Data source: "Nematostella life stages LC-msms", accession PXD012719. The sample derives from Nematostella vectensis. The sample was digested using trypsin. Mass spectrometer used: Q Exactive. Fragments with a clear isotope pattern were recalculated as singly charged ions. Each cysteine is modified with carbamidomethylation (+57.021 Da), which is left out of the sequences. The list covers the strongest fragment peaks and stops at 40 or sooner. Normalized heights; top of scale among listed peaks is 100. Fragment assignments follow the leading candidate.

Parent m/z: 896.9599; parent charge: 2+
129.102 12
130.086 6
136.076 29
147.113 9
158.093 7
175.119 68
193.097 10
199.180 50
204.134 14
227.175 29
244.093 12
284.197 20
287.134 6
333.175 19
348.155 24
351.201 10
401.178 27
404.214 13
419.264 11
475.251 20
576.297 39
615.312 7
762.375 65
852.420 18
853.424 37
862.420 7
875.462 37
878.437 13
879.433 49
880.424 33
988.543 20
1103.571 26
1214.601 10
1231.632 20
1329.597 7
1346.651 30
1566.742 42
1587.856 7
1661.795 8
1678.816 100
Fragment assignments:
y1-H2O 129.10
y1-NH3 130.09
Imm-Y 136.08
y1 147.11
a2 199.18
b2 227.18
DQ internal 244.09
b3 284.20
y3 333.18
y4 404.21
y5 475.25
y6 576.30
y7 762.38
y8 875.46
y9 988.54
y10 1103.57
y11-NH3 1214.60
y11 1231.63
y12 1346.65
y14 1566.74
Peptide matches: {"LLGYDQDLLWTAAGEK": "secure, 99%"}
Modified residues: none; Monoisotopic mass: 1791.9043 Da; Precursor mass error: +0.5 ppm; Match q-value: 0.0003; From protein: alpha-L-fucosidase (NEMVEDRAFT_v1g158453, A7RGT0); Residues: 412-427; Order taken from the database: G14-E15